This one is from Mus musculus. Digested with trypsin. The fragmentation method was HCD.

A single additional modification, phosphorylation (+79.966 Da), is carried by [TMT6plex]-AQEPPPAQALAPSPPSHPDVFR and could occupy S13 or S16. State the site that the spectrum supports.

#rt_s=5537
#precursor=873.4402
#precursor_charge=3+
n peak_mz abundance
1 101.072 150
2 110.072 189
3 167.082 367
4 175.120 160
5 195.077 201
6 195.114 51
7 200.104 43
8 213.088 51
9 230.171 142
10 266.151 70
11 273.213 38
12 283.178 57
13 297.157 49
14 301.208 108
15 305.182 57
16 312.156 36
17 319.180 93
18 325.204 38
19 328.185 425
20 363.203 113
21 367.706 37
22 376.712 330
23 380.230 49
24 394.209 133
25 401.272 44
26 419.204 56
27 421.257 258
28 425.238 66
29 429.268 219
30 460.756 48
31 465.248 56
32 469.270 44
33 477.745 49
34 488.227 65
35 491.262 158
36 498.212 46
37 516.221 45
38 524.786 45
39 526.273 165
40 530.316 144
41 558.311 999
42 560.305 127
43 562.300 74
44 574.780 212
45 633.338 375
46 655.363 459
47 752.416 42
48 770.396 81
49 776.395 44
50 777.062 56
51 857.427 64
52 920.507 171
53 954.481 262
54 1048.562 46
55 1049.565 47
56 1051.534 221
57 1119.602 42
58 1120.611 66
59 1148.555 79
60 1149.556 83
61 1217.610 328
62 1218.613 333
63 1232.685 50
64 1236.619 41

y9++ at 526.273, y8 at 954.481 and y9 at 1051.534 will fit S13 but will not fit S16. S13 is the modified position, so the peptide reads [TMT6plex]-AQEPPPAQALAPS[Phospho]PPSHPDVFR.

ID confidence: 99%
Assignments:
| m/z | ion |
|---|---|
| 101.07 | Q immonium |
| 110.07 | H immonium |
| 175.12 | y1 |
| 195.11 | int PP |
| 200.10 | int AQ |
| 213.09 | int PD |
| 230.17 | whole tag |
| 266.15 | int PPA |
| 273.21 | a1 |
| 297.16 | int PAQ |
| 301.21 | b1 |
| 312.16 | int PDV |
| 363.20 | int PPPA |
| 394.21 | int PPAQ |
| 401.27 | a2 |
| 419.20 | int PPSH |
| 421.26 | y3 |
| 429.27 | b2 |
| 465.25 | int PPAQA |
| 477.75 | y8++ |
| 491.26 | int PPPAQ |
| 526.27 | y9++ |
| 530.32 | a3 |
| 558.31 | b3 |
| 562.30 | int PPPAQA |
| 633.34 | y5 |
| 655.36 | b4 |
| 752.42 | b5 |
| 770.40 | y6 |
| 857.43 | y7 |
| 920.51 | b7 |
| 954.48 | y8 |
| 1048.56 | b8 |
| 1049.57 | b8 M+1 |
| 1051.53 | y9 |
| 1119.60 | b9 |
| 1217.61 | y11-H3PO4 |
| 1218.61 | y11-H3PO4 M+1 |
| 1232.69 | b10 |